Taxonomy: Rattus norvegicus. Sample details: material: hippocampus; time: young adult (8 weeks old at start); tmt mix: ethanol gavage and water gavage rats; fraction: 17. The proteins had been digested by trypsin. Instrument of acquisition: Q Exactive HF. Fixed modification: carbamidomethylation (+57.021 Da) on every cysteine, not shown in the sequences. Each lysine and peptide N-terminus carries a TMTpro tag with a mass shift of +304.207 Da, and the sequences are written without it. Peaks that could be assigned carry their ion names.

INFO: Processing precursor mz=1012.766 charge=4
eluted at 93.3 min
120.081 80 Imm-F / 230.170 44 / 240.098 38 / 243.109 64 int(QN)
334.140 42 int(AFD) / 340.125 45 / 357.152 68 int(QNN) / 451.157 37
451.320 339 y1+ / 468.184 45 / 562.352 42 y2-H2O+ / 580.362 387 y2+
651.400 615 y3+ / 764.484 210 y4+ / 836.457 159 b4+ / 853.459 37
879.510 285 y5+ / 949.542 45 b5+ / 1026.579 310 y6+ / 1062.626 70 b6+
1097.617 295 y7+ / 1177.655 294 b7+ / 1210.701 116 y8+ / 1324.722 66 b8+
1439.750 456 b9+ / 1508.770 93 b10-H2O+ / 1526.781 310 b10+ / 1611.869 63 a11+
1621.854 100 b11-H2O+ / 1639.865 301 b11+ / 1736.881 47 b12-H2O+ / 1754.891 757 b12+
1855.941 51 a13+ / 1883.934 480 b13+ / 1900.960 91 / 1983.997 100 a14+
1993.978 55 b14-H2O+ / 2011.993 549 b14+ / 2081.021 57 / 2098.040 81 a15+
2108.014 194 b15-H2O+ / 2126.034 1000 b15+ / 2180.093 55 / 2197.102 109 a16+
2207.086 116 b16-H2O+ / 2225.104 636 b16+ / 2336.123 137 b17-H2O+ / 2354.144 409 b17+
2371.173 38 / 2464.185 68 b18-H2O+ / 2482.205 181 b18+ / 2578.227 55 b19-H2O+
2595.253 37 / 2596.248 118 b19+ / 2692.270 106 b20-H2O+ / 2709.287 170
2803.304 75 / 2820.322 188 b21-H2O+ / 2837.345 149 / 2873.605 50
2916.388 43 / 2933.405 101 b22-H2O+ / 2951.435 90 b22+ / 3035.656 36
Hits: {"YRPDLIDFDSLDEQNVEQNNQLAFDIAEK": "confident"}
Modifications: only the fixed ones
Chemical formula: C166[13C]14H277N41[15N]4O60
Theoretical neutral mass: 4047.0358 Da
Intensity explained: 91%
Cleavages seen: 24 of 28
Source protein: F-actin monooxygenase (Mical3, A0A8I6A4K7)
Protein positions: 560-588
Species: Rattus norvegicus
Observed mass: 4047.035 Da
Stretches of unproven order: Y1-D4, N20-Q21